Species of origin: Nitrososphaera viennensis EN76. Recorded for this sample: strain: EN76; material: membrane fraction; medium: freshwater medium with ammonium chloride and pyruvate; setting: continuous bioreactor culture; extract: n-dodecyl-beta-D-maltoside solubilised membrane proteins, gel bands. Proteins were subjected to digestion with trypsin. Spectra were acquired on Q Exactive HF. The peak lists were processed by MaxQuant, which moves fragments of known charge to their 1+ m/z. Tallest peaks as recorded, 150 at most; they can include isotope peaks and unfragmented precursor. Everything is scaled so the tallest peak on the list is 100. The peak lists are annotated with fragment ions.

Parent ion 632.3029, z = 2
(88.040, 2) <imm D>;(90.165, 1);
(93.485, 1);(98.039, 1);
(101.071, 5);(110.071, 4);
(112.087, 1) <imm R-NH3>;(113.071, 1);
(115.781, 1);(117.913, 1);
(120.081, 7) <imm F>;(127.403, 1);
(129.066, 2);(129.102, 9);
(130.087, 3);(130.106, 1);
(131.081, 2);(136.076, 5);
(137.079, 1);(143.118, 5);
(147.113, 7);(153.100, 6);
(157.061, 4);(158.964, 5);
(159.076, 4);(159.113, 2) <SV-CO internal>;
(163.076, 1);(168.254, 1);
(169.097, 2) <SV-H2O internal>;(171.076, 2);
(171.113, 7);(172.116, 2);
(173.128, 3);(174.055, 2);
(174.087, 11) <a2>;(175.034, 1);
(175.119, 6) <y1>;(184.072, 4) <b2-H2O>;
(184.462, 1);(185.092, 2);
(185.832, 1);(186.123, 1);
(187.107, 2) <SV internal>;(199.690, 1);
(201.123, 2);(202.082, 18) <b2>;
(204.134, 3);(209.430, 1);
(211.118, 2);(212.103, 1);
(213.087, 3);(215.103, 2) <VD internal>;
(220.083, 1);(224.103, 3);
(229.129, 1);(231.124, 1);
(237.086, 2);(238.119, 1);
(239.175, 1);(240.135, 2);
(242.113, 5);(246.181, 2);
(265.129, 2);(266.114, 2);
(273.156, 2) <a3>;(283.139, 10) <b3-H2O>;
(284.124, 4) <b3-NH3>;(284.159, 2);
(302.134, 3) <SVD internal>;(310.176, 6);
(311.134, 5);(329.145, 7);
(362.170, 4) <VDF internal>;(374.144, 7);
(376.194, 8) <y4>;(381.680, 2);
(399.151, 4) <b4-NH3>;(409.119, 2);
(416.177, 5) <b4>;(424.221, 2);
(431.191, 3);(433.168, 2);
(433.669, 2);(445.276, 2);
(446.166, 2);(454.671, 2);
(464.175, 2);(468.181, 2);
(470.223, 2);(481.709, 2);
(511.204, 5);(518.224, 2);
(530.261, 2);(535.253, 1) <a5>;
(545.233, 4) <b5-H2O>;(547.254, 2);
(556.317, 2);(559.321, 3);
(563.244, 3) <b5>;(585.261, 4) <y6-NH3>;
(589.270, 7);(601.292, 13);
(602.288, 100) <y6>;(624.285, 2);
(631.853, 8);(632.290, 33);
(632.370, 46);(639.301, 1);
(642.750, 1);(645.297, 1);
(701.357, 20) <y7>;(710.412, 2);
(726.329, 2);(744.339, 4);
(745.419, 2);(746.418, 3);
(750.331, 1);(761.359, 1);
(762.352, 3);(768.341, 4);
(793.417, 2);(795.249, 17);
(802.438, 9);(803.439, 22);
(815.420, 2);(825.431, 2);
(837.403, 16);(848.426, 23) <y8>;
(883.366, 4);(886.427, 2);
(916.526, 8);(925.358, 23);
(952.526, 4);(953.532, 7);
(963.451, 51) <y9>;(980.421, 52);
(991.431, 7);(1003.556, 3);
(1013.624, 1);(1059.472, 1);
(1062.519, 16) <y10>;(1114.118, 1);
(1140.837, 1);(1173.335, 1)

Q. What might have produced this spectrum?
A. NSVDFVPESGGR
Assignment confidence: 99%

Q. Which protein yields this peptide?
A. histidine kinase (NVIE_001570, A0A060HME2), residues 529 to 540.